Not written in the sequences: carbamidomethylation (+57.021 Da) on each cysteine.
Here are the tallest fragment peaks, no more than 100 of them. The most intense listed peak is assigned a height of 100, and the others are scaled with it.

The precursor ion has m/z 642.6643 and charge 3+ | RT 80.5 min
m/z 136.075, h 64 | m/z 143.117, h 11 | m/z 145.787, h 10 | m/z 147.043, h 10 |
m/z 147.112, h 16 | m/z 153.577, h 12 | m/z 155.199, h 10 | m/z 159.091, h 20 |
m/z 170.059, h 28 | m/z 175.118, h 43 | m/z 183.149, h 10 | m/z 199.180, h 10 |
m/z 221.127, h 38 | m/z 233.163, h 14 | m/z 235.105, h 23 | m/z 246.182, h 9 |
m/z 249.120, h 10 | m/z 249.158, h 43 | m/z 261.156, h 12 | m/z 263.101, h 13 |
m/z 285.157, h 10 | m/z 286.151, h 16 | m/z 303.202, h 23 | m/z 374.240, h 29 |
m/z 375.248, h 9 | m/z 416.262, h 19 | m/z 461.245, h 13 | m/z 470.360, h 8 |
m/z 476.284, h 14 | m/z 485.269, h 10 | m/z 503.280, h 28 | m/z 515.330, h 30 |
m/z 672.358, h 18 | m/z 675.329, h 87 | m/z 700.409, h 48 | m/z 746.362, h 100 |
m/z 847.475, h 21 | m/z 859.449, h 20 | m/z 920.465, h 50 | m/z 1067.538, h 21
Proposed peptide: TFKVDTLDFLAGDEAGVK
Confidence in the match: 0.99
PTMs: none
Theoretical neutral mass: 1924.9782 Da
Mass error: -3.7 ppm
Bonds covered: 11 of 17
Residues the ladder does not order: T1-F2, K3-V4, D5-D8, G12-D13
Annotated peaks:
| m/z | ion |
|---|---|
| 746.362 | y8 |
| 675.329 | y7 |
| 920.465 | b8 |
| 221.127 | a2 |
| 374.240 | y4 |
| 503.280 | y5 |
| 303.202 | y3 |
| 235.105 | int. DF-CO |
| 1067.538 | b9 |
| 859.449 | y9 |
| 147.112 | y1 |
| 233.163 | int. FL-CO |
| 476.284 | b4 |
| 263.101 | int. DF |
| 261.156 | int. FL |
| 249.120 | b2 |
| 485.269 | y5-H2O |
| 246.182 | y2 |

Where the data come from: The sample was taken from Nitrospira moscoviensis. Peptides were produced with trypsin as the protease. Note that the instrument was Q Exactive.